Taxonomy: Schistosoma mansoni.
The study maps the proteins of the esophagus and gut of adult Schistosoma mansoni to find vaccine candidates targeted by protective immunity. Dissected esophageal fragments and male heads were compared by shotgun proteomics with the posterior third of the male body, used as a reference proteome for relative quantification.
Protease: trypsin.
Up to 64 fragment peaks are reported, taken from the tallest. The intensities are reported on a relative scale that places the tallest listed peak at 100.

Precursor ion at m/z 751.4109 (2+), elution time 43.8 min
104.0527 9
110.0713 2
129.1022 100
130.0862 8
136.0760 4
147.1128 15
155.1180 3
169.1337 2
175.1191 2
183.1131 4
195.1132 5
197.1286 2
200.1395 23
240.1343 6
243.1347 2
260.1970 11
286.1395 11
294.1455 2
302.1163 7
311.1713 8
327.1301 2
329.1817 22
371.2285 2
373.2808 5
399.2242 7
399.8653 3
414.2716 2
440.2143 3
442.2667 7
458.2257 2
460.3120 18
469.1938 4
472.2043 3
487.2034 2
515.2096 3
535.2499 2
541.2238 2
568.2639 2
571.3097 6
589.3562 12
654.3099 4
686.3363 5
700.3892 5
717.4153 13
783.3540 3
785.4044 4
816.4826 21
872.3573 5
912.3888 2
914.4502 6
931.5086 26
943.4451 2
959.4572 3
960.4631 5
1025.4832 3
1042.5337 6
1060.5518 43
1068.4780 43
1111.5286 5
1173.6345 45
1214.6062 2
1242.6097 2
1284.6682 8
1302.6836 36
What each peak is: y1-18 at 129.1022, y1-17 at 130.0862, y1 at 147.1128, b2-17 at 183.1131, b2 at 200.1395, int EL at 243.1347, y2 at 260.1970, b3-18 at 311.1713, b3 at 329.1817, int KEL at 371.2285, y3 at 373.2808, a4 at 414.2716, b4 at 442.2667, int QESL at 458.2257, y4 at 460.3120, int EDVQ at 472.2043, int ELED at 487.2034, b5 at 571.3097, y5 at 589.3562, b6 at 686.3363, y6-17 at 700.3892, y6 at 717.4153, b7 at 785.4044, y7 at 816.4826, y8 at 931.5086, b9-17 at 1025.4832, y9-18 at 1042.5337, y9 at 1060.5518, b10-18 at 1111.5286, y10 at 1173.6345, y11-18 at 1284.6682, y11 at 1302.6836
Proposed peptides: {"AKELEDVQESLLK": "firm, 99%"}
Modifications: none
Monoisotopic mass: 1500.8035 Da
Explained intensity: 75%
Backbone bonds with an ion: 11 of 12
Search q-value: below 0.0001
Source protein: Kinesin heavy chain (A0A3Q0KBF8)
Taxon: Schistosoma mansoni
Measured neutral mass: 1500.807 Da
Order not shown by the fragments: A1-K2